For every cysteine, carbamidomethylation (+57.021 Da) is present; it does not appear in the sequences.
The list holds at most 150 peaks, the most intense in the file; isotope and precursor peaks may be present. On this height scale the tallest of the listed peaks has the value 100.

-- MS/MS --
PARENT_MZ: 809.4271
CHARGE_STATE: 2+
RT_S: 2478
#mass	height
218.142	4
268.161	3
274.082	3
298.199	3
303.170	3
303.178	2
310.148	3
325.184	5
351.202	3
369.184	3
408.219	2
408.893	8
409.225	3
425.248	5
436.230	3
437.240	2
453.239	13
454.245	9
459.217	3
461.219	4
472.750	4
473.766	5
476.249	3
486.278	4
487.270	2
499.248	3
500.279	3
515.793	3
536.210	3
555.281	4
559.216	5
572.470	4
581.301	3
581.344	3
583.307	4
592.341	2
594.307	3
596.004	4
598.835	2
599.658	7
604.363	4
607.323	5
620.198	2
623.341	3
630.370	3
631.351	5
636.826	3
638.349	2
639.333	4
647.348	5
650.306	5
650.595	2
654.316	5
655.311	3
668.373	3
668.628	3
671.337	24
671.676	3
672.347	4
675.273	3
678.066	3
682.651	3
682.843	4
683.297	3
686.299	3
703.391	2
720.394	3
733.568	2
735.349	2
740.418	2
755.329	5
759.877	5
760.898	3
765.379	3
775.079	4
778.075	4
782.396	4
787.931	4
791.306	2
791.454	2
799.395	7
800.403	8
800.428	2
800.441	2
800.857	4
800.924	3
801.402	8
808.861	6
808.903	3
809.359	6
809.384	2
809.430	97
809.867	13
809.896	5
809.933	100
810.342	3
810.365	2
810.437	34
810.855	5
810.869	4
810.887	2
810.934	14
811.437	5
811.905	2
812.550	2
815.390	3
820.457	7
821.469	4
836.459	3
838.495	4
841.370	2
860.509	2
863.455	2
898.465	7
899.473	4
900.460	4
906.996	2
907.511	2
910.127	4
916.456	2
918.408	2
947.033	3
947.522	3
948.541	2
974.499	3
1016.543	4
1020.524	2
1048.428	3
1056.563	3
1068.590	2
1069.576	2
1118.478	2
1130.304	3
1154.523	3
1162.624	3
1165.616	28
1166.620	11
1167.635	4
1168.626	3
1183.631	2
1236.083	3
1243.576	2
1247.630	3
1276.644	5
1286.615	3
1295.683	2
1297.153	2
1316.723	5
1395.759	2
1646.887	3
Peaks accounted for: y2 +QR 303.18; y6 671.34; y7 +Q 799.40; y8 +V 898.47; y11 +PGL 1165.62; y11++ 583.31; y12++ +Q 647.35; y15++ +GAV 760.90; b4 325.18; b5 +Q 453.24; b7 +PG 607.32; b8 +L 720.39; b10 +VQ 947.52; y4-H2O 499.25; y6-NH3 654.32; y12-NH3 1276.64; b13-NH3 1183.63; a5 425.25; precursor-H2O++ 800.43; precursor-NH3++ 800.92; precursor++ 809.43; int(PGL) 268.16; int(PGLVQP) 592.34; precursor++ isotope 809.93; precursor++ 2nd isotope 810.44; y8 isotope 899.47; y11 isotope 1166.62
Best match: PGAVQPGLVQPGVDQR (very strong, 99%)
Modified residues: none | Elemental formula: C70H116N22O22 | Mass error: -14.7 ppm | Bond coverage: 8 of 15 | Neutral mass: 1616.840 Da | Cleavage: one end was not made by the enzyme | Stretches of unproven order: G2-V4, P6-G7, P11-D14, Q15-R16

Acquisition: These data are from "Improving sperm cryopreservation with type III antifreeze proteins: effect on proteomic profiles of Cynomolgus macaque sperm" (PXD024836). Conditions of this sample: organism: Macaca fascicularis; material: sperm. Digested with trypsin. Instrument of acquisition: timsTOF Pro.